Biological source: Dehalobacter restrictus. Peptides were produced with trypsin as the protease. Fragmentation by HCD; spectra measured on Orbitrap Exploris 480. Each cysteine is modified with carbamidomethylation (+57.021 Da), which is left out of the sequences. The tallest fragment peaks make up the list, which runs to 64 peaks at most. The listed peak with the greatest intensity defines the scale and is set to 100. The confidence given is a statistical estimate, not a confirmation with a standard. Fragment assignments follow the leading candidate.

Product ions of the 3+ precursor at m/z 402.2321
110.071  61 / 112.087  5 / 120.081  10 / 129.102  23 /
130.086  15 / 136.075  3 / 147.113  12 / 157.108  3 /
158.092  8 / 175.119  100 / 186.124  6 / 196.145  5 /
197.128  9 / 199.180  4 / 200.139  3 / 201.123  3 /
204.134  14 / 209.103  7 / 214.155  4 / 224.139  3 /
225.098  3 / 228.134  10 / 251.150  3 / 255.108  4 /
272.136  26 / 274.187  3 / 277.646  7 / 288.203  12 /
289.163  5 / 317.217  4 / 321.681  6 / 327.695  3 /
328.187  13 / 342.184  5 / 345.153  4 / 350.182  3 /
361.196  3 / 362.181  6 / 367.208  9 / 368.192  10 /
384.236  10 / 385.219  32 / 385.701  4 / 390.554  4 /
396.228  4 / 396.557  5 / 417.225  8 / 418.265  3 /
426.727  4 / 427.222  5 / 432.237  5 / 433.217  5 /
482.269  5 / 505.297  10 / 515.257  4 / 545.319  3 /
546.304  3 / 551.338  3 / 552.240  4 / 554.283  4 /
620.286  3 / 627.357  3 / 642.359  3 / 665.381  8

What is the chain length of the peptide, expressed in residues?
11 residues long.

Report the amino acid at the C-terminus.
K = lysine.

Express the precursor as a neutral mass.
1203.674 Da = 3 × (m/z − 1.00728).

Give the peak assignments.
147.113 -> y1+ +K; 204.134 -> y2+ +G; 317.217 -> y3+ +I; 418.265 -> y4+ +T; 505.297 -> y5+ +S; 642.359 -> y6+ +H; 321.681 -> y6++; 482.269 -> y9++ +HAL; 129.102 -> y1-H2O+; 130.086 -> y1-NH3+; 186.124 -> y2-H2O+; 201.123 -> y4-NH3++; 224.139 -> b2-H2O+; 361.196 -> b3-H2O+; 362.181 -> b3-NH3+; 432.237 -> b4-H2O+; 433.217 -> b4-NH3+; 545.319 -> b5-H2O+; 546.304 -> b5-NH3+; 342.184 -> b6-NH3++; 385.701 -> b7-NH3++; 214.155 -> a2+; 396.228 -> p-H2O+++; 396.557 -> p-NH3+++; 110.071 -> immonium H

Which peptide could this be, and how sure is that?
QLHALHSTIGK, very strong

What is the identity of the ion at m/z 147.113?
For m/z 147.113, the assignment is y1+: the last residue (K), charge 1+.

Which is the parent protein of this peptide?
tRNA threonylcarbamoyladenosine dehydratase (GQ588_12600, A0A857DKE9), residues 65 to 75.

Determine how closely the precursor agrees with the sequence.
Against the calculated m/z of 402.2314, the error is +1.7 ppm.

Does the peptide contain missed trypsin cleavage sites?
It has none.